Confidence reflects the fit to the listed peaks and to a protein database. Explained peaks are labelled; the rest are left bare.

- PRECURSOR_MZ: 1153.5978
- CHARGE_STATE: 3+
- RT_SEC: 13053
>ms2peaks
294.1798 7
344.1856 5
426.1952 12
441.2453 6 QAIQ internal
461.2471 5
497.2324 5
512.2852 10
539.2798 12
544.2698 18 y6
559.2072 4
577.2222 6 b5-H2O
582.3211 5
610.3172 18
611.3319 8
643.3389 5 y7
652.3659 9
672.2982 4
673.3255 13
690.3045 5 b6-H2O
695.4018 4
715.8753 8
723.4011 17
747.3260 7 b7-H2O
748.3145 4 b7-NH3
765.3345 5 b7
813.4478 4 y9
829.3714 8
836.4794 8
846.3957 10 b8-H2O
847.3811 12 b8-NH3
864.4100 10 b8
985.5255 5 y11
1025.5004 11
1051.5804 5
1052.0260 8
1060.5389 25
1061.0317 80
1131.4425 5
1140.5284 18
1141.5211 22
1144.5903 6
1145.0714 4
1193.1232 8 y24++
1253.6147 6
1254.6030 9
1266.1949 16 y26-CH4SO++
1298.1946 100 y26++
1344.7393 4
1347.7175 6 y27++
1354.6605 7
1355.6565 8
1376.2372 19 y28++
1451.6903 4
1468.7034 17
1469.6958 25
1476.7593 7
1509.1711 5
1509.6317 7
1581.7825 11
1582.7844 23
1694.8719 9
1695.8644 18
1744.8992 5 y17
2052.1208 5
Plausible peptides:
1) ETYNSLGVPIGATVQAIQAM[Oxidation]K[Carbamidomethyl]EVTAGLVGPDAGK (prob. 0.30)
2) ETYNSLGVPIGATVQAIQAM[Oxidation]KE[Carbamidomethyl]VTAGLVGPDAGK (prob. 0.10)
Too few site-determining ions to place the modification firmly.
Measured neutral mass: 3457.772 Da

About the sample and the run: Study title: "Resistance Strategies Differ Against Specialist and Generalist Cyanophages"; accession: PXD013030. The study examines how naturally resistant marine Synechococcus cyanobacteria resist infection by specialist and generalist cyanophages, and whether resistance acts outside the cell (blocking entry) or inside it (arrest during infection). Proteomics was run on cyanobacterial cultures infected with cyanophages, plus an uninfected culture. Experimental condition: organism: Synechococcus; treatment: cyanophage infection. Enzymatic digestion was performed using trypsin. Tandem mass spectra were obtained on Q Exactive by means of HCD fragmentation.